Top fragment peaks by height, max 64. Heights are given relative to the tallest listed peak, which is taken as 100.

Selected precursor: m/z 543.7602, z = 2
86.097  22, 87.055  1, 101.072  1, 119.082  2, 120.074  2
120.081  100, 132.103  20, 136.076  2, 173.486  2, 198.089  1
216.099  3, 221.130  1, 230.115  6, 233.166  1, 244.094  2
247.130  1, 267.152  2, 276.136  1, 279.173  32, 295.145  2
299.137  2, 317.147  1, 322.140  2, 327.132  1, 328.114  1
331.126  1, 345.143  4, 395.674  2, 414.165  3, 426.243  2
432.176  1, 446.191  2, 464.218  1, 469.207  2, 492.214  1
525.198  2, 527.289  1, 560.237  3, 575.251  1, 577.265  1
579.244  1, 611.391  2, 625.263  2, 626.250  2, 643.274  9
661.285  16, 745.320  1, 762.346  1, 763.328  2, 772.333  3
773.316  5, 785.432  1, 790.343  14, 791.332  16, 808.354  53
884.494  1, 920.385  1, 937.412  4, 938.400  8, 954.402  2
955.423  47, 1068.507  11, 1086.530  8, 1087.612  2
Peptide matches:
* TQDTNTFFL	0.98
Modifications: none; Theoretical neutral mass: 1085.5029 Da; Precursor error: +2.7 ppm; Matched intensity: 84%; Bond coverage: 7 of 8; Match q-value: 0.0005; Taxon: Homo sapiens
Peak assignments: {"imm F": 120.081, "b7": 808.354, "b8": 955.423, "y2": 279.173, "imm L/I": 86.097, "y1": 132.103, "b7-NH3": 791.332, "b6": 661.285, "b7-H2O": 790.343, "b6-H2O": 643.274, "b8-NH3": 938.400, "b2": 230.115, "b8-H2O": 937.412, "b3": 345.143, "b5": 560.237, "internal TN": 216.099, "b4": 446.191, "y3": 426.243, "internal FF-CO": 267.152, "internal FF": 295.145, "internal QD": 244.094, "internal DTNT": 432.176, "b3-H2O": 327.132, "imm Q": 101.072, "internal TN-H2O": 198.089, "internal DTN": 331.126, "internal TNTF": 464.218, "y4": 527.289, "a3": 317.147, "imm N": 87.055, "b3-NH3": 328.114}

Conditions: The material is from Homo sapiens. The sample: run type: fraction series; strain: SK-N-MC expressing HLA-A*02:01; material: cells; health: Ewing sarcoma; treatment: untreated; extract: HLA class I peptides (bb7.2 immunoprecipitation); fraction: 8. The experiment did not involve protease digestion of the sample. Acquisition instrument: Orbitrap Fusion.